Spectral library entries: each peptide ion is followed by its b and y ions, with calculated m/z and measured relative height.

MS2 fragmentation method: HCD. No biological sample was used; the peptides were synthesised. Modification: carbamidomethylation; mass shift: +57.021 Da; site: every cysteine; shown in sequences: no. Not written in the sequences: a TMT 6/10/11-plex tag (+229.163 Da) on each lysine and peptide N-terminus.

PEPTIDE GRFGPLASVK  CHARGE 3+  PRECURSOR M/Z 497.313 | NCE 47
[376.276, 999] y1
[562.376, 436] y3
[222.150, 366] b2^2+
[633.413, 324] y4
[475.344, 281] y2
[450.789, 225] y7^2+
[372.721, 183] b5^2+
[429.263, 183] b6^2+
[602.374, 155] y9^2+
[281.692, 127] y3^2+
[464.782, 127] b7^2+
[508.298, 113] b8^2+
[324.195, 98] b4^2+
[900.572, 98] y7
[287.192, 84] b1
[443.293, 84] b2
[744.435, 56] b5
[746.497, 56] y5
[857.519, 56] b6
[295.684, 28] b3^2+
[590.361, 28] b3
[647.383, 28] b4
[843.550, 28] y6
[928.557, 28] b7
[1015.589, 28] b8
[557.832, 14] b9^2+

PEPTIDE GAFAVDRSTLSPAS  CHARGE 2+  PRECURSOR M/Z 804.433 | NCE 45
[576.334, 999] b4
[505.297, 639] b3
[358.229, 549] b2
[287.192, 490] b1
[274.140, 460] y3
[790.430, 390] b6
[675.403, 370] b5
[818.437, 220] y8
[361.172, 90] y4
[473.769, 90] b7^2+
[177.087, 70] y2
[933.464, 40] y9
[567.809, 30] b9^2+
[1134.610, 30] b9
[624.351, 20] b10^2+
[716.393, 20] b12^2+
[1032.532, 20] y10
[1103.569, 20] y11
[1250.638, 20] y12
[106.050, 10] y1
[946.531, 10] b7

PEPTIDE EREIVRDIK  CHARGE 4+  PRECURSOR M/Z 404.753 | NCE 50
[376.276, 999] y1
[322.682, 709] b3^2+
[258.161, 559] b2^2+
[359.213, 420] b1
[379.224, 270] b4^2+
[489.360, 270] y2
[428.758, 160] b5^2+
[430.282, 110] y5^2+
[604.387, 110] y3
[644.357, 90] b3
[376.551, 70] b7^3+
[757.441, 60] b4
[338.208, 50] b6^3+
[486.824, 50] y6^2+
[515.314, 50] b2
[380.748, 40] y4^2+
[551.345, 40] y7^2+
[856.509, 40] b5
[564.322, 30] b7^2+

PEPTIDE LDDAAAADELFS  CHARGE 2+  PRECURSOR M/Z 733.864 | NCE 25
[1101.526, 999] b9
[1214.610, 639] b10
[857.457, 579] b7
[253.118, 539] y2
[786.419, 519] b6
[715.382, 480] b5
[972.484, 270] b8
[644.345, 100] b4
[573.308, 50] b3
[366.202, 30] y3
[458.281, 20] b2
[343.254, 10] b1

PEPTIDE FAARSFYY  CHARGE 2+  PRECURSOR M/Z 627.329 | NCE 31
[536.792, 999] b7^2+
[877.420, 796] y7
[345.145, 622] y2
[338.211, 594] b4^2+
[455.261, 405] b6^2+
[182.081, 333] y1
[381.727, 304] b5^2+
[519.313, 275] b3
[377.239, 261] b1
[448.276, 246] b2
[806.383, 174] y6
[909.514, 116] b6
[735.346, 87] y5
[1072.578, 72] b7
[675.414, 43] b4

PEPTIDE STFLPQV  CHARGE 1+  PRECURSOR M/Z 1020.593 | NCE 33
[678.402, 999] b4
[565.318, 979] b3
[418.250, 230] b2
[343.198, 160] y3
[317.202, 80] b1
[903.514, 50] b6
[456.282, 30] y4
[246.145, 20] y2
[775.455, 20] b5

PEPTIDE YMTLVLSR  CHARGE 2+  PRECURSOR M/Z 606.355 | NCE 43
[738.406, 999] b4
[175.119, 899] y1
[625.322, 899] b3
[837.474, 470] b5
[393.234, 410] b1
[524.274, 320] b2
[819.476, 260] y7
[688.435, 170] y6
[262.151, 160] y2
[375.235, 130] y3
[474.303, 110] y4
[1037.590, 100] b7
[587.388, 70] y5
[950.558, 60] b6

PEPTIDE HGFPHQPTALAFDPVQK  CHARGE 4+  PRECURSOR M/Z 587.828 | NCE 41
[504.334, 999] y2
[467.248, 699] b6^2+
[376.276, 490] y1
[571.319, 460] b3
[601.817, 290] b9^2+
[403.219, 260] b5^2+
[933.489, 200] b6
[603.403, 190] y3
[805.431, 190] b5
[658.359, 170] b10^2+
[566.298, 150] b8^2+
[700.456, 140] y4
[350.731, 90] y4^2+
[424.251, 90] b2
[693.878, 80] b11^2+
[367.229, 70] b1
[286.163, 30] b3^2+
[515.775, 30] b7^2+
[668.372, 30] b4
[824.925, 30] b13^2+
[252.671, 20] y2^2+
[334.690, 20] b4^2+
[302.205, 10] y3^2+